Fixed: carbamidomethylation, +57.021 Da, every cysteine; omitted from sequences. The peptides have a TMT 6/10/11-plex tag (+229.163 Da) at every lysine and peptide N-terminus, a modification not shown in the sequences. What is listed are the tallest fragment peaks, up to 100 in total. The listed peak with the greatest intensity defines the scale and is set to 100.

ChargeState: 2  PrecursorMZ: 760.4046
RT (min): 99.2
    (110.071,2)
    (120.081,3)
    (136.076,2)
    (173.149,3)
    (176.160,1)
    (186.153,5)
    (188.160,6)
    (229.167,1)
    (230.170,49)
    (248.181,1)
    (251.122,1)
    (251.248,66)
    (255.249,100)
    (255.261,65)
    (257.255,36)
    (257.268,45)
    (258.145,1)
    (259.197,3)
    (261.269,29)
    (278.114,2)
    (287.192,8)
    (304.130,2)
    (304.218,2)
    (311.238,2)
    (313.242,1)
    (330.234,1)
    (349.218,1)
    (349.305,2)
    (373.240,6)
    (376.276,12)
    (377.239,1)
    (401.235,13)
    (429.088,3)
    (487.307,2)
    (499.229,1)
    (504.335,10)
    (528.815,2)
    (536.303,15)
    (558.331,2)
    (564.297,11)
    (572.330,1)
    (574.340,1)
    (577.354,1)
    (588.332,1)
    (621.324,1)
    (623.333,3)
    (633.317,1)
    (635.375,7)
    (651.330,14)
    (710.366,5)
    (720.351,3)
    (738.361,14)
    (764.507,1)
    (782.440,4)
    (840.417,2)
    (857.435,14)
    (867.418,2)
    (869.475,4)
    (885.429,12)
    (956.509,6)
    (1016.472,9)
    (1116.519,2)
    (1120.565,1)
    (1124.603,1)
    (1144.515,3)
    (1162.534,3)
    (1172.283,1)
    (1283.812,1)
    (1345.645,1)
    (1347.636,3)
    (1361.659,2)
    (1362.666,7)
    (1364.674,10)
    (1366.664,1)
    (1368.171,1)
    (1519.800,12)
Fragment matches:
120.081	immonium F
136.076	immonium Y
230.170	intact tag
259.197	a1
287.192	b1
373.240	a2
376.276	y1
401.235	b2
487.307	y2-17
504.335	y2
536.303	a3
564.297	b3
623.333	a4
633.317	b4-18
635.375	y3
651.330	b4
710.366	a5
720.351	b5-18
738.361	b5
782.440	y4
857.435	a6
867.418	b6-18
869.475	y5
885.429	b6
956.509	y6
1016.472	b7
1519.800	prec
Best candidate: GNYSSFMQK (prob. 99%)
Modified residues: only the fixed ones | Molecular formula: C62[13C]8H108N14[15N]2O19S | Theoretical neutral mass: 1518.7906 Da | Explained intensity: 36% | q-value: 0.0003 | From protein: glutamine--fructose-6-phosphate transaminase (isomerizing) (A0A3Q2FRW6) | Taxon: Cyprinodon variegatus | Observed mass: 1518.795 Da

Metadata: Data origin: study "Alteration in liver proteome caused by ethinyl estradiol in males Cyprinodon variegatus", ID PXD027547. The specimen is from Cyprinodon variegatus. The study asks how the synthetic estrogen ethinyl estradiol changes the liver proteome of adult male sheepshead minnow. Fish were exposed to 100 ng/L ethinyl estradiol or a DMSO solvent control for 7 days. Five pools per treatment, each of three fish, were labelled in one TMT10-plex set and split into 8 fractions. Sample conditions: run type: fraction series; material: liver; sex: male; TMT mix: 5 ethinyl estradiol 100 ng/L pools and 5 solvent control (DMSO) pools; time: 7 days exposure. Enzyme used for proteolysis: trypsin. Data acquired on LTQ Orbitrap Elite.